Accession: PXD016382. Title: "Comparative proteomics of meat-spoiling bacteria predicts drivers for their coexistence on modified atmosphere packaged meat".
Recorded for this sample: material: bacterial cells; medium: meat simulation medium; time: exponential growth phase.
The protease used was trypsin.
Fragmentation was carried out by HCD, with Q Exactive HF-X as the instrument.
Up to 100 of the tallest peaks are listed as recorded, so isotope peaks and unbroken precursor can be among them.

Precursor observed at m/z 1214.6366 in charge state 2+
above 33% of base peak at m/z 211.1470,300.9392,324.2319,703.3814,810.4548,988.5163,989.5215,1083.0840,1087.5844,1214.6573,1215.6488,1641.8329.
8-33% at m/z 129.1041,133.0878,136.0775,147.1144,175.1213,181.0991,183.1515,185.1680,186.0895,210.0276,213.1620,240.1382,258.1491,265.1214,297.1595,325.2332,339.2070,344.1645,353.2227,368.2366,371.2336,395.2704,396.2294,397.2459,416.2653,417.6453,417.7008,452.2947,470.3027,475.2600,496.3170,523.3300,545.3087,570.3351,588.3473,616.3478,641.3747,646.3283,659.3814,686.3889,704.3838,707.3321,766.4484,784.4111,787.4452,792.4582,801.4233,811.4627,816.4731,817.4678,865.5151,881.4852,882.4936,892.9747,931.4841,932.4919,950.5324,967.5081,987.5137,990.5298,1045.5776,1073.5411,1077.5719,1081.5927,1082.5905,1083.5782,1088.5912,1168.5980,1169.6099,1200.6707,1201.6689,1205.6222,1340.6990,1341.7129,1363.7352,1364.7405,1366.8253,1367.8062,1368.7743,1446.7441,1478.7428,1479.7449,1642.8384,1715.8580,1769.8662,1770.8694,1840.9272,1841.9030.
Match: YTPLLAQYDYLVGDISAEQLR
Estimated confidence: very strong
Mods: none | Chemical formula: C111H170N26O35 | Precursor mass error: +10.9 ppm | Explained intensity: 40% | Neutral mass: 2427.259 Da | Residues whose order the peaks leave open: Y1-T2, P3-L4, Y8-D9, G13-D14, Q19-L20
Matched peaks: [(988.5163, "y9"), (1087.5844, "y10"), (989.5215, "y9 13C"), (324.2319, "int(PLL)"), (703.3814, "y6"), (1641.8329, "y14"), (816.4731, "y7"), (1200.6707, "y11"), (523.3300, "int(PLLAQ)"), (1840.9272, "y16"), (1642.8384, "y14 13C"), (1363.7352, "y12"), (1088.5912, "y10 13C"), (395.2704, "int(PLLA)"), (1364.7405, "y12 13C"), (1201.6689, "y11 13C"), (175.1213, "y1"), (641.3747, "b6-H2O"), (659.3814, "b6"), (475.2600, "b4"), (588.3473, "b5"), (570.3351, "b5-H2O"), (136.0775, "imm(Y)"), (265.1214, "b2"), (990.5298, "y9 13C2"), (704.3838, "y6 13C"), (545.3087, "y4"), (616.3478, "y5"), (1205.6222, "p-H2O^2+"), (344.1645, "b3-H2O"), (416.2653, "y3"), (787.4452, "b7"), (325.2332, "int(PLL) 13C")]